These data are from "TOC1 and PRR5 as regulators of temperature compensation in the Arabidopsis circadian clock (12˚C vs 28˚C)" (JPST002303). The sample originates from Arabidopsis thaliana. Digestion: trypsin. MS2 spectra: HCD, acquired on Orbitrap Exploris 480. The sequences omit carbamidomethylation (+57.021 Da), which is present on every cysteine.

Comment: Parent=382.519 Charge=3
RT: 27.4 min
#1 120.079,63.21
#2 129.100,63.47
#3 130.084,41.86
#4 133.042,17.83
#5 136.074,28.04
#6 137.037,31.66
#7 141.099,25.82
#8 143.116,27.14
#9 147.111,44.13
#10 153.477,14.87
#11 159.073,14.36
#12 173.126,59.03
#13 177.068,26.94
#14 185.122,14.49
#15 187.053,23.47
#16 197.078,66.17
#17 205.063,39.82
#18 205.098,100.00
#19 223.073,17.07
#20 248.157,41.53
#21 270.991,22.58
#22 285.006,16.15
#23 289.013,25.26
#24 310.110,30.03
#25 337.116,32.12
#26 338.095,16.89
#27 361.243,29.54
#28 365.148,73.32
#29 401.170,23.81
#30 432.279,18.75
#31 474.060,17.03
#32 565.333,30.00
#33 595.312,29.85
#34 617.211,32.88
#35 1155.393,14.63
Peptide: DGHFCPALTK - 0.99
Modifications: only the fixed ones
Calculated mass: 1144.5335 Da
Matched intensity: 33%
Cleavages seen: 6 of 9
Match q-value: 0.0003
Precursor neutral mass: 1144.535 Da
Residues whose order the peaks leave open: D1-H3, F4-C5
Ions assigned: Imm-F (120.079) | y1-18 (129.100) | y1-17 (130.084) | Imm-C(cam) (133.042) | y1 (147.111) | y2 (248.157) | b3 (310.110) | y3 (361.243) | y4 (432.279) | b5 (617.211)